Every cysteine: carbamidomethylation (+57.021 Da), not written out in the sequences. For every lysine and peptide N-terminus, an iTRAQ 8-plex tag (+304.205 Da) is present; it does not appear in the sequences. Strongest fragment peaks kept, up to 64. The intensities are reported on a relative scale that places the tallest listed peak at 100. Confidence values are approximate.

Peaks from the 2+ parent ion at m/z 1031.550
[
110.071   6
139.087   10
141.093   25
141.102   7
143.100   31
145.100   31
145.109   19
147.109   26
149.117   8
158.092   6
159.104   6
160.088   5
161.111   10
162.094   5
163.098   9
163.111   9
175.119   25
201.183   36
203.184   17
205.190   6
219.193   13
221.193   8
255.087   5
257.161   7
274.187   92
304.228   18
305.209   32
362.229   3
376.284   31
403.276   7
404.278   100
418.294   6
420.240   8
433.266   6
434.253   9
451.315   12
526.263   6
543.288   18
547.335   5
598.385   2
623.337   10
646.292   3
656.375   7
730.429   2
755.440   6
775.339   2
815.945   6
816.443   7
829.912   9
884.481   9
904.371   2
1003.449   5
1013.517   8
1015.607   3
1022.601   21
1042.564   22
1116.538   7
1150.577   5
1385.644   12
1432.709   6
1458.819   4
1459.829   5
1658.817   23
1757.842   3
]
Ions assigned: y(1) +R (175.119); y(2) +V (274.187); y(5) +PGD (543.288); y(6) +L (656.375); y(7) +V (755.440); y(8) +E (884.481); y(9) +E (1013.517); y(10) +H (1150.577); y(14) (1432.709); y(16) +PE (1658.817); y(16)++ (829.912); b(1) +V (404.278); y(1)-NH3 (158.092); y(2)-NH3 (257.161); y(5)-NH3 (526.263); a(1) (376.284); imm(H) (110.071)
Candidate peptides:
  VPEGPGAHEEVLPGDVR (0.99)
Mods: only the fixed ones; Chemical formula: C83[13C]7H144N25[15N]O29; Calculated mass: 2061.0798 Da; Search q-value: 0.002; Protein: Tenascin-X (TNXB, P22105); Residues: 997-1013; Protein's organism: Homo sapiens; Stretches of unproven order: P2-E3, G4-A7, P13-D15

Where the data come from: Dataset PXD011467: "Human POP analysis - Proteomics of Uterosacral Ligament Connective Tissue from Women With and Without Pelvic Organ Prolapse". The sample was taken from Homo sapiens. Experimental condition: material: uterosacral ligament connective tissue. Enzyme used for proteolysis: trypsin. The instrument was Q Exactive.